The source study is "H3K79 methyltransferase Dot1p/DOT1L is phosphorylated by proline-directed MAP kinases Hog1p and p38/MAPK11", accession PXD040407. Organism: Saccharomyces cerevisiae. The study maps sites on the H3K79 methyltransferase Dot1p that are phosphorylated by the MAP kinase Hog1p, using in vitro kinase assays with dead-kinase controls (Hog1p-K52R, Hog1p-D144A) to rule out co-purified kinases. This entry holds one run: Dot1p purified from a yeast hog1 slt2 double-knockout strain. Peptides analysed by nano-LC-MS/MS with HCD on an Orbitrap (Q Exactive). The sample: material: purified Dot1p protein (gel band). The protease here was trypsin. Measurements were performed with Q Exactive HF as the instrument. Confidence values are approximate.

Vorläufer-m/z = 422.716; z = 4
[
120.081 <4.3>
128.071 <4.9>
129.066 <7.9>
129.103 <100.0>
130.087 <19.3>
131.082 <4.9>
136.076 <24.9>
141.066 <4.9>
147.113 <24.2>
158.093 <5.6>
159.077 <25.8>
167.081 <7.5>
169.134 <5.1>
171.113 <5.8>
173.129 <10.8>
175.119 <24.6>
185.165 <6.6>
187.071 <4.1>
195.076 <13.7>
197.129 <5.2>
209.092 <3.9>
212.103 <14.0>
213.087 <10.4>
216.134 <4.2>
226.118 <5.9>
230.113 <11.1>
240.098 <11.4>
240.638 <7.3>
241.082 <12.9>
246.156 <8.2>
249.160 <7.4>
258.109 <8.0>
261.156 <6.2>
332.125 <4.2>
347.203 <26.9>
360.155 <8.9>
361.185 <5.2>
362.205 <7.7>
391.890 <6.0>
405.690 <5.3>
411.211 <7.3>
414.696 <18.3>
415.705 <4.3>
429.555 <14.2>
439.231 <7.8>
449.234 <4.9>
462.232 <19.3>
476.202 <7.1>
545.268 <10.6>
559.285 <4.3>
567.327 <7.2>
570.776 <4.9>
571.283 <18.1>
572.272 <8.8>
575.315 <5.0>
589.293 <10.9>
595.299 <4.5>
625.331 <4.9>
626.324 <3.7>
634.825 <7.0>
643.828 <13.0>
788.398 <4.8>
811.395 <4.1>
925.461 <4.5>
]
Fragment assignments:
mz,ion
129.103,y1-H2O
130.087,y1-NH3
131.082,y2 2+
136.076,imm. Y
147.113,y1
216.134,b2
261.156,y2
362.205,y3
429.555,y10 3+
595.299,b10 2+
634.825,y10-H2O 2+
643.828,y10 2+
First choice: SKDAPIREEYHTNK, probability 99%
Calculated monoisotopic mass: 1686.8325 Da | Intensity explained: 34% | Bonds covered: 6 of 13 | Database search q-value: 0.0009 | Source protein: Morphogenesis-related protein MSB1 (MSB1, P21339) | Residues: 597-610 | Neutral mass: 1686.835 Da | Order not fixed by the main ion series: S1-K2, D3-A4, P5-Y10